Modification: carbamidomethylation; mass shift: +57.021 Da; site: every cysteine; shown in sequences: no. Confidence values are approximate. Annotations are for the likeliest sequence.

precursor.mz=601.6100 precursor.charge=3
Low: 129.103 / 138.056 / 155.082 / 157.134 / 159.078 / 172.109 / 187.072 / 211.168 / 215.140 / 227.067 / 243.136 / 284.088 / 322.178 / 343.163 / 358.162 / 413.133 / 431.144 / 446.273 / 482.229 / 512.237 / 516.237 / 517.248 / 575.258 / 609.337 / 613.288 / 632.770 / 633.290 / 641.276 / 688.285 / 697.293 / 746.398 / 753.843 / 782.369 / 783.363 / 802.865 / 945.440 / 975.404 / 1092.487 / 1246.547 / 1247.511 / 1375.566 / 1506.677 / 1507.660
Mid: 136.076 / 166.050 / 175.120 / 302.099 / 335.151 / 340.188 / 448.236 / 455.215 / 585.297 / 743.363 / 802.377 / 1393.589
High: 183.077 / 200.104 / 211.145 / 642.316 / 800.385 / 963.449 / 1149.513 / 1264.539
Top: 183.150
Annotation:
136.076: Y immonium
159.078: int. GT
172.109: a_2
175.120: y_1
183.077: b_2-NH3
183.150: int. PL-CO
187.072: int. GE
200.104: b_2
211.145: int. PL
215.140: int. LE-CO
243.136: int. LE
284.088: int. EN[Deamidated]G-H2O
302.099: int. EN[Deamidated]G
322.178: int. PLE-H2O
335.151: y_2
340.188: int. PLE
358.162: int. LEN[Deamidated]
431.144: int. EN[Deamidated]GE
448.236: y_3
455.215: int. PLEN[Deamidated]
482.229: y_8 2+
512.237: int. PLEN[Deamidated]G
575.258: y_10 2+
585.297: y_4
632.770: y_11 2+
641.276: int. PLEN[Deamidated]GE
642.316: y_5
688.285: y_12-H2O 2+
697.293: y_12 2+
743.363: y_6
753.843: y_13 2+
782.369: y_7-H2O
783.363: y_7-NH3
800.385: y_7
945.440: y_8-H2O
963.449: y_8
1092.487: y_9
1149.513: y_10
1247.511: y_11-NH3
1264.539: y_11
1375.566: y_12-H2O
1393.589: y_12
1506.677: y_13
Match: AQPLEN[Deamidated]GEYGTGHLCR [99%]
Molecular formula: C75H115N23O27S | Theoretical neutral mass: 1801.8053 Da | Precursor mass error: +1.6 ppm | Intensity explained: 88% | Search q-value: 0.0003 | Species: Sordaria macrospora | Observed mass: 1801.808 Da | Order not shown by the fragments: A1-Q2

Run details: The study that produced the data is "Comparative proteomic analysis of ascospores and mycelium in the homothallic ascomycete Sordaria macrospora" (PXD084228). The sample material stems from Sordaria macrospora. The study compares the proteomes of wild-type Sordaria macrospora sexual spores (ascospores) and vegetative mycelium to understand spore stress resistance. Three biological replicates per stage were analysed by label-free quantitative LC-MS after gel fractionation of each sample. Experimental condition: genotype: wild type; medium: SWG medium. Protein digestion was performed with trypsin. MS/MS on Q Exactive HF, fragmentation by HCD.